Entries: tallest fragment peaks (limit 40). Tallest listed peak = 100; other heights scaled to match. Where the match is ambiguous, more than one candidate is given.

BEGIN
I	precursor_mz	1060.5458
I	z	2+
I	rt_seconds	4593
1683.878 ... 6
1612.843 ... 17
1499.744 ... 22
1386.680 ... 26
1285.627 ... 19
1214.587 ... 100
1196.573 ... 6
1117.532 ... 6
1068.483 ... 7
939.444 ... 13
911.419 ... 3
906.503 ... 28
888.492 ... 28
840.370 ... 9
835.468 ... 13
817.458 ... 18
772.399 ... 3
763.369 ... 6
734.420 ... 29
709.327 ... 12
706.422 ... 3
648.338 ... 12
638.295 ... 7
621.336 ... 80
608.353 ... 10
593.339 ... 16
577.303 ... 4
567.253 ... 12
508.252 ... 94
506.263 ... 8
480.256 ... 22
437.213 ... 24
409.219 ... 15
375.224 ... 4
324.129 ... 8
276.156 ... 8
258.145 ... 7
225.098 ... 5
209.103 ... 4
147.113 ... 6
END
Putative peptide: ALDHAIITAPPAWDAAMVEK
Confidence in the match: 0.99
Not ruled out: n/a
PTMs: none
Calculated mass: 2119.0772 Da
Precursor mass error: -0.1 ppm
Matched intensity: 92%
Cleavages seen: 14 of 19
Organism: Myxococcus xanthus
Precursor neutral mass: 2119.077 Da
Residues whose order the peaks leave open: A1-H4, P11-W13
Ion assignments:
y1: 147.113
HA internal: 209.103
y2-18: 258.145
y2: 276.156
DHA internal: 324.129
y3: 375.224
a4: 409.219
b4: 437.213
a5: 480.256
y4: 506.263
b5: 508.252
PPAWD internal: 567.253
y5: 577.303
a6: 593.339
b6: 621.336
PPAWDA internal: 638.295
y6: 648.338
a7: 706.422
b7: 734.420
y7: 763.369
b15^2: 772.399
b8-18: 817.458
b8: 835.468
b9-18: 888.492
b9: 906.503
y10: 1117.532
y11-18: 1196.573
y11: 1214.587
y12: 1285.627
y13: 1386.680
y14: 1499.744
y15: 1612.843
y16: 1683.878

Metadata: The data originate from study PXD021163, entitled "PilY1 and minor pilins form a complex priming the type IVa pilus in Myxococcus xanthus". Taxon: Myxococcus xanthus DK 1622. Sample conditions: strain: DK1622 derivative. Protease: trypsin. The instrument was Q Exactive.